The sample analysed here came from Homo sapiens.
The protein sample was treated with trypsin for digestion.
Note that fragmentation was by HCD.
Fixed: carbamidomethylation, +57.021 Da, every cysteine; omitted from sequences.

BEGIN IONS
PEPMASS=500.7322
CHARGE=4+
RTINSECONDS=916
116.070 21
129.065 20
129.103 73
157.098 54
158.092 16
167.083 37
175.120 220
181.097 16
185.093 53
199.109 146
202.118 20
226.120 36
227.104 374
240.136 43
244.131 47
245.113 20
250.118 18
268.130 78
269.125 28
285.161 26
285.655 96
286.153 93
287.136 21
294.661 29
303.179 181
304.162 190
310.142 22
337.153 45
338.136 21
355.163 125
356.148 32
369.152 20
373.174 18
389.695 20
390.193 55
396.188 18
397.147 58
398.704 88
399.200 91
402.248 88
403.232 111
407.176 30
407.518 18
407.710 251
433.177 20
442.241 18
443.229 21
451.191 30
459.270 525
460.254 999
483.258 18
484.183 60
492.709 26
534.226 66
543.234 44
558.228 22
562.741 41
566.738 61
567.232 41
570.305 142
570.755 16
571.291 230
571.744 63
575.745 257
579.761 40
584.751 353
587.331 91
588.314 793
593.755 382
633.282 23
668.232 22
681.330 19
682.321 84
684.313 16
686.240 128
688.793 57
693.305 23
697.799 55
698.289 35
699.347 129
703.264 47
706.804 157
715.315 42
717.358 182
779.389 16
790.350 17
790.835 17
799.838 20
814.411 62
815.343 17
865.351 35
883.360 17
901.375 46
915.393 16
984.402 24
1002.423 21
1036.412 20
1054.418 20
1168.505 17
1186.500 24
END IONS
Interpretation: GSDHSSDKSPSTPEQGVQ(deam)R (75%); GSDHSSDKSPSTPEQ(deam)GVQR (20%)
These differ only in where the modification sits.
From protein: Protein Aster-B (GRAMD1B, Q3KR37) | Location: 45-63 | Taxon: Homo sapiens | Precursor neutral mass: 1998.900 Da
Marked peaks, taking the likeliest candidate: 129.103 int. GV-CO | 157.098 int. GV | 158.092 y1-NH3 | 167.083 int. SP-H2O | 175.120 y1 | 181.097 int. TP-H2O | 185.093 int. SP | 199.109 int. TP | 202.118 y3++ | 227.104 int. PE | 244.131 int. DK | 286.153 y2-H2O | 287.136 y2-NH3 | 294.661 y5++ | 304.162 y2 | 337.153 int. PEQ-H2O | 355.163 int. PEQ | 369.152 a4 | 373.174 int. SPST | 397.147 b4 | 398.704 y7-H2O++ | 399.200 y7-NH3++ | 403.232 y3 | 407.710 y7++ | 442.241 y4-H2O | 443.229 y4-NH3 | 451.191 b9++ | 460.254 y4 | 484.183 b5 | 534.226 b11-H2O++ | 543.234 b11++ | 571.291 y5-NH3 | 584.751 b12-H2O++ | 588.314 y5 | 593.755 b12++ | 633.282 b13-H2O++ | 668.232 b7-H2O | 686.240 b7 | 697.799 b14-H2O++ | 698.289 b14-NH3++ | 699.347 y6-H2O | 706.804 b14++ | 717.358 y6 | 790.835 b16-NH3++ | 814.411 y7 | 883.360 b9-H2O | 901.375 b9 | 1168.505 b12-H2O | 1186.500 b12